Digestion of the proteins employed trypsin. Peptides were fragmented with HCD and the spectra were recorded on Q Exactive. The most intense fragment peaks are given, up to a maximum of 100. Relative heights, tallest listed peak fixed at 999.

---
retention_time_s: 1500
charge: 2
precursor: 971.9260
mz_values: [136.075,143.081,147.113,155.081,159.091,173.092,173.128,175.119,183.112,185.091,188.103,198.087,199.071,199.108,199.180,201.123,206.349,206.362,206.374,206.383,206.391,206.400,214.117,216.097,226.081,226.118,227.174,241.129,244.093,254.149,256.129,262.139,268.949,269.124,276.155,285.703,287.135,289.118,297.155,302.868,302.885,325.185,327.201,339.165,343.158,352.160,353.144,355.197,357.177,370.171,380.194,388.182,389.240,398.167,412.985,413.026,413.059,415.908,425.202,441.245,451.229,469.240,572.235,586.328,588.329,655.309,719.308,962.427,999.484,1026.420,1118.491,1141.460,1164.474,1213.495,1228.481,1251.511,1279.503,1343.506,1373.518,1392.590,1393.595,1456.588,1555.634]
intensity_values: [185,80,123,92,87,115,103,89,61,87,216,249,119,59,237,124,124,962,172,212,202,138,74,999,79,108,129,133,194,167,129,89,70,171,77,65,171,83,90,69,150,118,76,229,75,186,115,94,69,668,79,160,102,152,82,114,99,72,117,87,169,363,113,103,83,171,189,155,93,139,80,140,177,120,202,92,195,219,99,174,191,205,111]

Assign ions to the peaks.
147.113 y1
262.139 y2
425.202 y3
572.235 y4
719.308 y5
1026.420 y8
1228.481 y10
1343.506 y11
1456.588 y12
216.097 b2
287.135 b3
388.182 b4
655.309 y5-CH4SO
962.427 y8-CH4SO
1279.503 y11-CH4SO
1392.590 y12-CH4SO
198.087 b2-H2O
199.071 b2-NH3
269.124 b3-H2O
370.171 b4-H2O
469.240 b5-H2O
188.103 a2
398.167 internal SYF
136.075 immonium Y
1393.595 y12-CH4SO isotope

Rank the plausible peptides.
NTATVLDSDGSYFM[+15.9949]YS[+27.9949]K
Assignment confidence: 0.90